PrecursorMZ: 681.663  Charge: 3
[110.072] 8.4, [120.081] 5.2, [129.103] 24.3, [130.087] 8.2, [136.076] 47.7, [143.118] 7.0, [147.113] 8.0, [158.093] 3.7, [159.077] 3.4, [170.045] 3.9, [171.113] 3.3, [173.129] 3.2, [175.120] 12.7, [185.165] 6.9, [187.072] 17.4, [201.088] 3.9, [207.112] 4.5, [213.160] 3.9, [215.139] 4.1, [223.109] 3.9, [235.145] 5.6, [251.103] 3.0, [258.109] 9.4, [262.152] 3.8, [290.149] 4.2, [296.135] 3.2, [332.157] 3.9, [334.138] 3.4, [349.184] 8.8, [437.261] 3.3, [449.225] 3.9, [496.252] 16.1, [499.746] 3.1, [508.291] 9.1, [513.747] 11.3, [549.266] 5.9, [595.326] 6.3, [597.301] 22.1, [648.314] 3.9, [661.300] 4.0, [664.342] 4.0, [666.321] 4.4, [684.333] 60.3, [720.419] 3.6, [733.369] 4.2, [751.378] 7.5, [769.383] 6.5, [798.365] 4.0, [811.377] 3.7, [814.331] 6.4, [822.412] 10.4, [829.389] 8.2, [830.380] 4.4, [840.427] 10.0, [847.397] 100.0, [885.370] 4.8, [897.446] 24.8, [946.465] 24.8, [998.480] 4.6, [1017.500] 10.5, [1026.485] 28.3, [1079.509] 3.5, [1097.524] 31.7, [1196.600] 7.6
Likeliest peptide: VISHASSSAGEAVYSTFSSR
Probability: 99%
PTMs: none
Cleavages seen: 15 of 19
Peaks accounted for:
175.120 y1
262.152 y2
349.184 y3
496.252 y4
597.301 y5
684.333 y6
847.397 y7
946.465 y8
1017.500 y9
213.160 b2
508.291 b5
595.326 b6
769.383 b8
840.427 b9
897.446 b10
449.225 b10++
1026.485 b11
513.747 b11++
1097.524 b12
549.266 b12++
1196.600 b13
158.093 y1-NH3
332.157 y3-NH3
290.149 y5-H2O++
666.321 y6-H2O
829.389 y7-H2O
664.342 b7-H2O
751.378 b8-H2O
822.412 b9-H2O
1079.509 b12-H2O
185.165 a2
143.118 int. AV-CO
159.077 int. AS
171.113 int. AV
187.072 int. GE
201.088 int. EA
223.109 int. YS-CO
251.103 int. YS
258.109 int. AGE
296.135 int. SHA
110.072 imm. H
120.081 imm. F
136.076 imm. Y

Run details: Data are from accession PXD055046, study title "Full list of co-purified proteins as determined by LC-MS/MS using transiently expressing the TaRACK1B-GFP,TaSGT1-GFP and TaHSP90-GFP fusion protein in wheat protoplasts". Sample source (organism): Triticum aestivum. Experimental condition: material: protoplasts; genotype: transient expression of TaSGT1-GFP; treatment: bait TaSGT1-GFP; time: 16 h after transfection; extract: immunoprecipitation eluate. Proteolytic enzyme: trypsin. For these spectra the fragmentation method was HCD.